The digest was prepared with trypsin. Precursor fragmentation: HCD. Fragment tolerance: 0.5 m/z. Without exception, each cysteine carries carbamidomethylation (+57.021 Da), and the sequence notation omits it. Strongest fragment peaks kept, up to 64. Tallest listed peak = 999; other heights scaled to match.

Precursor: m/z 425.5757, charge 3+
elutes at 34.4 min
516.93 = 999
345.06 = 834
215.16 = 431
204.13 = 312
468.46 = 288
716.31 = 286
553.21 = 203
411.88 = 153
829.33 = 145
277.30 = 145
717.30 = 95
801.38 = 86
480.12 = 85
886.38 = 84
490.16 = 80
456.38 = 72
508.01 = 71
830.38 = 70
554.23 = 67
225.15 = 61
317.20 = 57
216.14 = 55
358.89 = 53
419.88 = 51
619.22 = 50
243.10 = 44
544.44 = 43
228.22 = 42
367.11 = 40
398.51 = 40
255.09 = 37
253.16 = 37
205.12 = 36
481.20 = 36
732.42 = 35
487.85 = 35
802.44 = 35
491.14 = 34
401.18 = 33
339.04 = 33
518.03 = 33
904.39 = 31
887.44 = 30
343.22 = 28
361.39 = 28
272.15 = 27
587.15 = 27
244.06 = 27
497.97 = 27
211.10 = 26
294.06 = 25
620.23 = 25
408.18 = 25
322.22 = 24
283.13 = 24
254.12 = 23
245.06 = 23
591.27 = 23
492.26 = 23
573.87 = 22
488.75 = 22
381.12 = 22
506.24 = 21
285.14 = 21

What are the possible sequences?
ELPIRADYIGK (prob. 0.99)

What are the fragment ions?
y2 204.13
a2 215.16
b2-H2O 225.15
b2 243.10
y3 317.20
y9³⁺ 345.06
y7²⁺ 411.88
y8²⁺ 468.46
y4 or b8²⁺ 480.12
y9²⁺ 516.93

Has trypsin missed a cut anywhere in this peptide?
1; cleavage was missed after R5.

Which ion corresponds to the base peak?
Identity of m/z 516.93: y9²⁺ - the last 9 residues (PIRADYIGK), charge 2+.

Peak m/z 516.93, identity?
m/z 516.93 is y9²⁺: the last 9 residues (PIRADYIGK), charge 2+.

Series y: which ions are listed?
y2, y3, y7, y8 and y9.